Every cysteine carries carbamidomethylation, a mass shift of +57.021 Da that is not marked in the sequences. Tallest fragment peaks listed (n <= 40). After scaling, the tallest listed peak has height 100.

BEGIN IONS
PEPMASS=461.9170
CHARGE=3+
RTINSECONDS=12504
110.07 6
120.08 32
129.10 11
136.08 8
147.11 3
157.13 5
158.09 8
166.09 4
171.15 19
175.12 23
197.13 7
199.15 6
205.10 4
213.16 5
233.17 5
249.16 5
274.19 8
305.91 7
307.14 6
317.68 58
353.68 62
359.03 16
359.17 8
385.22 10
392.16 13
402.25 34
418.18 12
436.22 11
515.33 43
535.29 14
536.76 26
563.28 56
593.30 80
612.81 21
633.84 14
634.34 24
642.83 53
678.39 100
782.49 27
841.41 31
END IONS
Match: VVLALGDYLQVR and a calcium ion in place of two protons (+37.947 Da), position not fixed by the fragments
Confidence: probable, 90%
Lower-ranked matches: -
Protein match: RNA helicase (BN1205_001330, A0A0F7VFL4)
Location: 126-137
Taxon: Toxoplasma gondii
Precursor neutral mass: 1382.729 Da
Explained peaks:
136.08: Y immonium
158.09: y1-NH3
171.15: a2
175.12: y1
199.15: b2
213.16: internal-VL
274.19: y2
385.22: y3-NH3
402.25: y3
515.33: y4
536.76: y9 2+
593.30: y10 2+
633.84: y11-H2O 2+
642.83: y11 2+
678.39: y5

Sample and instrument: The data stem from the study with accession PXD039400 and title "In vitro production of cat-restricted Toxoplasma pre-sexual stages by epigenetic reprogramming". The study's record names Homo sapiens and Toxoplasma gondii RH. Conditions of this sample: strain: RH AP2XII-1 mAID / AP2XI-2 mAID; material: infected human foreskin fibroblast cells; genotype: AP2XII-1 and AP2XI-2 conditional double knockdown (auxin-inducible degron); treatment: indole-3-acetic acid (AP2 depletion); time: 48 h; medium: DMEM with 10% fetal bovine serum. Cleavage enzyme: trypsin. Which instrument? Q Exactive HF.